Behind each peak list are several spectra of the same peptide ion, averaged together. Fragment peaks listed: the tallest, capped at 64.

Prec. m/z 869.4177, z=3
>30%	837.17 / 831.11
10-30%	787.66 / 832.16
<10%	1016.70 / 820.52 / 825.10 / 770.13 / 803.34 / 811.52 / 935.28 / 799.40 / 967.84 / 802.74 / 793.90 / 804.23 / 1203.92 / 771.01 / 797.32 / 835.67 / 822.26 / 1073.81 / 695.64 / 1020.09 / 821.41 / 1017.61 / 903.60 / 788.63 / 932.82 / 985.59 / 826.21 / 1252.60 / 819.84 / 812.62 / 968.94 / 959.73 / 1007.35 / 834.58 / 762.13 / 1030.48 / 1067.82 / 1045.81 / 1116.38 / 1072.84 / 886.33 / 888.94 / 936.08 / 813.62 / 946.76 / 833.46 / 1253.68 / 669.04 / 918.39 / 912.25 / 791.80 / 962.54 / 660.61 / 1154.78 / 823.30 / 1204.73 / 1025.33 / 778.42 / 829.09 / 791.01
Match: ISSSSIYKS(+79.97)PSHSFDNELISLSK (confidence 60%) or ISSSSIY(+79.97)KSPSHSFDNELISLSK (confidence 15%) or ISSSS(+79.97)IYKSPSHSFDNELISLSK (confidence 10%) or ISSSSIYKSPS(+79.97)HSFDNELISLSK (confidence 5%)
Interpreted peaks (first sequence): 787.66 (y14^2); 837.17 (precursor-H3PO4^3); 903.60 (y8); 1016.70 (y17^2); 1252.60 (y11); 1253.68 (y11 iso1)

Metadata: Sample source (organism): Plasmodium falciparum. Fragment ions were generated by CID. The fragment scans are low resolution (about ±0.5 m/z).